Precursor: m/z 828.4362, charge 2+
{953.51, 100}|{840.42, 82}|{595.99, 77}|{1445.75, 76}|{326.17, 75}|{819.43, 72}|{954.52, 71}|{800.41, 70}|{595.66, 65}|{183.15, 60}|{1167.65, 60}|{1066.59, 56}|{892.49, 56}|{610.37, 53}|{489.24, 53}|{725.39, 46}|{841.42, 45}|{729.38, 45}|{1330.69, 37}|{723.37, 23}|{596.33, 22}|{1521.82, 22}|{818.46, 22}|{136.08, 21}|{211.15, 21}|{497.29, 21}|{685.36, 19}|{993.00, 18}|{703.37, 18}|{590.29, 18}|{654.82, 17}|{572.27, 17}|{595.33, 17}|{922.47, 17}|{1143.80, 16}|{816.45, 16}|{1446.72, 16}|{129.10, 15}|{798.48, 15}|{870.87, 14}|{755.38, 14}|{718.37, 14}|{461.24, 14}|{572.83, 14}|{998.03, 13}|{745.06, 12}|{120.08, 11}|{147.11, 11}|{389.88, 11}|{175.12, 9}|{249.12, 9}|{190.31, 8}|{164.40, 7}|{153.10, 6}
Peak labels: 147.11 (y1 +K), 497.29 (y5), 610.37 (y6 +I), 725.39 (y7 +D), 840.42 (y8 +D), 953.51 (y9 +L), 1066.59 (y10 +I), 1167.65 (y11 +T), 1330.69 (y12 +Y), 1445.75 (y13 +D), 723.37 (y13++), 211.15 (b2 +PI), 326.17 (b3 +D), 489.24 (b4 +Y), 590.29 (b5 +T), 703.37 (b6 +I), 816.45 (b7 +L), 755.38 (b14++), 129.10 (y1-H2O), 572.27 (b5-H2O), 685.36 (b6-H2O), 183.15 (a2), 461.24 (a4), 819.43 (prec-H2O++), 136.08 (immonium Y)
Possible identities:
1) PIDYTILDDIGHGVK (prob. 99%)
Modifications: none
Elemental formula: C75H118N18O24
Intensity explained: 57%
Bond coverage: 10 of 14

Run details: Organism: Homo sapiens. Protease for the digest: trypsin. MS2 fragmentation method: HCD.